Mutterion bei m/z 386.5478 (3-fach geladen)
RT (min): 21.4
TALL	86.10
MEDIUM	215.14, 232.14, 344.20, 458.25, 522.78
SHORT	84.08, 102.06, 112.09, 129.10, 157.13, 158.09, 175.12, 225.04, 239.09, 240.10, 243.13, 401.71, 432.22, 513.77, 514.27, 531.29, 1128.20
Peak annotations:
175.12 y1 +R
232.14 y2 +G
432.22 y4 +AE
531.29 y5 +V
344.20 y6++ +R
401.71 y7++ +D
458.25 y8++ +L
522.78 y9++ +E
243.13 b2 +IE
158.09 y1-NH3
513.77 y9-H2O++
215.14 a2
86.10 immonium L/I
102.06 immonium E
112.09 immonium R-NH3
514.27 y9-H2O++ isotope
Matches:
1. IELDRVAEGR [high]
Elemental formula: C48H84N16O17; Monoisotopic mass: 1156.6200 Da; Precursor mass error: +1.3 ppm; Explained intensity: 90%; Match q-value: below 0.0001; Taxon: Caulobacter vibrioides

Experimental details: The sample comes from Caulobacter vibrioides. Conditions of this sample: strain: NA1000 derivative; material: cells; extract: anti-FLAG co-immunoprecipitation after formaldehyde crosslinking. enzyme=trypsin. Spectra were recorded on Q Exactive Plus using HCD fragmentation.